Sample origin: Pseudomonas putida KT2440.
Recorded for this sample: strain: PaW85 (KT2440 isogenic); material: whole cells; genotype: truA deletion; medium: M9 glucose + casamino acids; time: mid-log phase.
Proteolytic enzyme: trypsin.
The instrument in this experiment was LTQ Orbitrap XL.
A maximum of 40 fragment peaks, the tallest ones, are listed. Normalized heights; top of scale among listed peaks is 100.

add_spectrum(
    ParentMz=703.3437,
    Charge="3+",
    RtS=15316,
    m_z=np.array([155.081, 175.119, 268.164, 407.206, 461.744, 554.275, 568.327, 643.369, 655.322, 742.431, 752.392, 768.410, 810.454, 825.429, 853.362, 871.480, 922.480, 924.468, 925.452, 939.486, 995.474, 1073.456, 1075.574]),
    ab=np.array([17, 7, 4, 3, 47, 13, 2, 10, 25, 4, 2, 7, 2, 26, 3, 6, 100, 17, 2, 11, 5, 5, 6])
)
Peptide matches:
#1 YDLNFAEYGIPGLTFMTR - 0.99
Calculated mass: 2107.0085 Da
Explained intensity: 79%
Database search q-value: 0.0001
Protein: Basic-amino-acid specific porin OprD (oprD, Q88NK1)
Organism: Pseudomonas putida
Fragment matches:
| m/z | ion |
|---|---|
| 175.12 | y1 |
| 407.21 | y3 |
| 554.28 | y4 |
| 655.32 | y5 |
| 768.41 | y6 |
| 825.43 | y7 |
| 922.48 | y8 |
| 461.74 | y8(2+) |
| 1073.46 | b9 |
| 155.08 | int(PG) |
| 268.16 | int(GIP) |